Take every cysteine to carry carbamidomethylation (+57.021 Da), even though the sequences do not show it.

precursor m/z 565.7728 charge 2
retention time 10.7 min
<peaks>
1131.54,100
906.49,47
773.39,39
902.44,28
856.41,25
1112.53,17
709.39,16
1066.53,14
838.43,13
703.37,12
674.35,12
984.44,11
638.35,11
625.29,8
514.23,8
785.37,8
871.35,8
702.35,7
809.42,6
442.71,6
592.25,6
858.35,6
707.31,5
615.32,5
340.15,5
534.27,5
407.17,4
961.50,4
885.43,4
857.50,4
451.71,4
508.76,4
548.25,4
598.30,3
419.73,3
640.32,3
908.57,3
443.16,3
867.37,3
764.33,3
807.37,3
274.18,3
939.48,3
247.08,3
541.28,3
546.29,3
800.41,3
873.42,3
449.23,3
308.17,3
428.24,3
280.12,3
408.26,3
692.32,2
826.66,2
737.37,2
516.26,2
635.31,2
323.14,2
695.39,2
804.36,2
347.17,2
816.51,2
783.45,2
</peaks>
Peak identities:
- 615.32: y_5
- 308.17: y_5++
- 702.35: y_6 +S
- 773.39: y_7 +A
- 902.44: y_8 +E
- 451.71: y_8++
- 871.35: b_8
- 984.44: b_9 +I
- 598.30: y_5-NH3
- 638.35: y_6-CH4SO
- 709.39: y_7-CH4SO
- 838.43: y_8-CH4SO
- 885.43: y_8-NH3
- 442.71: y_8-H2O++
- 340.15: b_3-H2O
- 443.16: internal SHAM[Oxidation]
First choice: DLEASHAM[Oxidation]IK
Match probability: 99%
Monoisotopic mass: 1129.5438 Da
Precursor mass error: -11.2 ppm
Matched intensity: 31%
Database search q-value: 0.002
Source protein: Septin-type G domain-containing protein (PDIGIT_LOCUS3028, A0A9W4U7V6)
Measured neutral mass: 1129.531 Da
Residues the ladder does not order: D1-L2, H6-M8

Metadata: Sample from Periconia digitata. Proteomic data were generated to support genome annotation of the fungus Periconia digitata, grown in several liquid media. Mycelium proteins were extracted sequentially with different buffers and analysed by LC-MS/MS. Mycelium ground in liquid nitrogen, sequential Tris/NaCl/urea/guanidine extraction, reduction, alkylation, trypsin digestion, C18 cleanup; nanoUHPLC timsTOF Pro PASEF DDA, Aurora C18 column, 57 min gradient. Recorded for this sample: strain: Y3 (CNCM I-4278); material: mycelium. The peptides result from digestion with trypsin. The spectra were recorded on timsTOF Pro.